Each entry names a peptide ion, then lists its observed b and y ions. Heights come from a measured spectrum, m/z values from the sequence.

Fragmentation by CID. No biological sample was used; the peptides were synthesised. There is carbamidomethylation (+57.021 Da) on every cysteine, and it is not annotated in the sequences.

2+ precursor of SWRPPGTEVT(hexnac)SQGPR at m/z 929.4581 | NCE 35
	274.119=2 = b2
	430.220=42 = b3
	457.252=3 = y4
	527.273=2 = b4
	544.284=3 = y5
	624.325=2 = b5
	681.347=2 = b6
	714.852=16 = y12++
	765.365=3 = b12++
	782.394=2 = b7
	792.902=13 = y13++
	842.402=1 = b14++
	848.411=5 = y6
	885.942=4 = y14++
	911.437=48 = b8
	947.479=16 = y7
	1010.505=5 = b9
	1076.522=4 = y8
	1177.570=2 = y9
	1234.591=16 = y10
	1314.632=1 = b10
	1331.644=7 = y11
	1401.664=2 = b11
	1428.697=100 = y12
	1529.723=3 = b12
	1586.745=1 = b13
	1683.797=2 = b14

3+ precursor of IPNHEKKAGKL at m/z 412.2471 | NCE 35
	258.679=2 = y5++
	322.726=13 = y6++
	360.195=2 = b6++
	387.248=2 = y7++
	388.255=4 = y4
	424.243=2 = b7++
	455.777=3 = y8++
	512.799=10 = y9++
	516.350=2 = y5
	552.320=22 = b10++
	561.325=100 = y10++
	591.289=5 = b5

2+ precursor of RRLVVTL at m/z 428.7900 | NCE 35
	132.102=1 = y1
	233.150=12 = y2
	263.185=5 = b4++
	312.719=7 = b5++
	313.210=5 = b2
	332.218=2 = y3
	350.739=100 = y6++
	363.243=21 = b6++
	624.430=2 = b5
	700.472=1 = y6

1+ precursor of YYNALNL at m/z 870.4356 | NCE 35
	327.134=4 = b2
	359.229=2 = y3
	430.266=2 = y4
	441.177=17 = b3
	512.214=38 = b4
	544.309=9 = y5
	625.298=100 = b5
	707.372=2 = y6
	739.341=56 = b6

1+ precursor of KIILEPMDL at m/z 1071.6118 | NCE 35
	355.270=3 = b3
	378.169=2 = y3
	468.354=5 = b4
	475.222=29 = y4
	597.397=100 = b5
	604.265=6 = y5
	694.450=4 = b6
	717.349=4 = y6
	825.490=18 = b7
	830.433=5 = y7
	940.517=82 = b8
	943.517=3 = y8

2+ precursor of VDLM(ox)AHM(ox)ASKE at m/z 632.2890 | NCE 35
	215.103=2 = b2
	276.155=39 = y2
	328.187=6 = b3
	363.187=8 = y3
	395.182=2 = y7++
	434.225=12 = y4
	451.199=1 = b8++
	468.699=9 = y8++
	475.222=8 = b4
	494.715=6 = b9++
	525.241=100 = y9++
	546.259=7 = b5
	558.762=49 = b10++
	581.260=19 = y5
	582.755=32 = y10++
	683.318=15 = b6
	718.319=18 = y6
	789.356=25 = y7
	830.354=10 = b7
	901.391=18 = b8
	936.391=10 = y8
	988.423=55 = b9
	1049.475=3 = y9
	1116.518=13 = b10
	1164.502=2 = y10

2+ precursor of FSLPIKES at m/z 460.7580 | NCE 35
	235.092=17 = y2
	287.166=2 = y5++
	343.715=20 = b6++
	348.192=14 = b3
	363.187=4 = y3
	387.224=1 = y7++
	408.237=6 = b7++
	445.245=2 = b4
	476.271=2 = y4
	558.329=2 = b5
	573.324=100 = y5
	686.408=35 = y6
	773.440=4 = y7
	815.466=7 = b7

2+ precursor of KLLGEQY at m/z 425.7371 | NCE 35
	182.081=51 = y1
	242.186=17 = b2
	310.140=24 = y2
	335.200=9 = b6++
	355.270=58 = b3
	412.292=5 = b4
	439.182=2 = y3
	496.204=32 = y4
	541.334=38 = b5
	609.288=26 = y5
	669.393=100 = b6

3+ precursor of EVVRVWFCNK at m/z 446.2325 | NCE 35
	211.097=2 = y3++
	284.631=15 = y4++
	377.671=8 = y5++
	421.186=19 = y3
	427.205=5 = y6++
	505.255=37 = y7++
	554.790=6 = y8++
	568.255=100 = y4
	754.334=10 = y5
	769.436=1 = b6

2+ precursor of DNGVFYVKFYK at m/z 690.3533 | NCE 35
	230.077=10 = b2
	287.099=17 = b3
	310.176=5 = y2
	386.167=9 = b4
	457.245=18 = y3
	462.235=11 = b8++
	497.773=8 = y7++
	533.235=4 = b5
	547.308=7 = y8++
	575.818=31 = y9++
	585.340=22 = y4
	617.301=2 = b10++
	632.840=51 = y10++
	684.408=11 = y5
	696.299=1 = b6
	795.367=5 = b7
	847.471=32 = y6
	923.462=2 = b8
	994.540=100 = y7
	1070.531=10 = b9
	1093.608=7 = y8
	1150.630=8 = y9
	1233.594=11 = b10

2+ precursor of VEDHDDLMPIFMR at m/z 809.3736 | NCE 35
	306.159=3 = y2
	344.145=2 = b3
	397.706=8 = y6++
	453.228=21 = y3
	454.248=3 = y7++
	478.195=24 = b8++
	481.204=10 = b4
	566.312=2 = y4
	596.231=20 = b5
	637.805=52 = y10++
	656.798=1 = b11++
	663.365=100 = y5
	695.318=68 = y11++
	711.258=21 = b6
	722.318=2 = b12++
	759.839=11 = y12++
	794.405=40 = y6
	824.342=23 = b7
	907.489=24 = y7
	955.383=54 = b8
	1022.516=31 = y8
	1052.435=8 = b9
	1137.543=40 = y9
	1165.519=8 = b10
	1274.602=4 = y10
	1312.588=4 = b11
	1389.629=4 = y11
	1443.628=3 = b12

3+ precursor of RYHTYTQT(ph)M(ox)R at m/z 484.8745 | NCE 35
	175.119=5 = y1
	229.119=5 = b3++
	279.643=15 = b4++
	316.117=2 = y4++
	320.172=3 = b2
	322.154=29 = y2
	361.174=24 = b5++
	366.641=9 = y5++
	411.698=14 = b6++
	448.173=11 = y6++
	457.231=100 = b3
	475.728=26 = b7++
	498.696=8 = y7++
	503.168=5 = y3
	558.278=14 = b4
	566.235=2 = b8++
	567.226=3 = y8++
	631.227=7 = y4
	639.752=3 = b9++
	648.758=4 = y9++
	721.342=7 = b5
	732.275=32 = y5
	822.389=2 = b6
	895.338=4 = y6

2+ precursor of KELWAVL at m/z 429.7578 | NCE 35
	132.102=18 = y1
	231.170=9 = y2
	302.207=4 = y3
	364.211=28 = b6++
	371.229=7 = b3
	488.287=6 = y4
	557.308=8 = b4
	601.371=1 = y5
	628.345=21 = b5
	727.414=100 = b6

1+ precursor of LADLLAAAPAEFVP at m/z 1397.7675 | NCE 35
	597.361=2 = b6
	659.340=8 = y6
	730.377=3 = y7
	739.435=13 = b8
	907.525=3 = b10
	985.535=10 = y10
	1036.567=5 = b11
	1098.619=4 = y11
	1183.636=17 = b12
	1282.704=100 = b13
	1284.683=2 = y13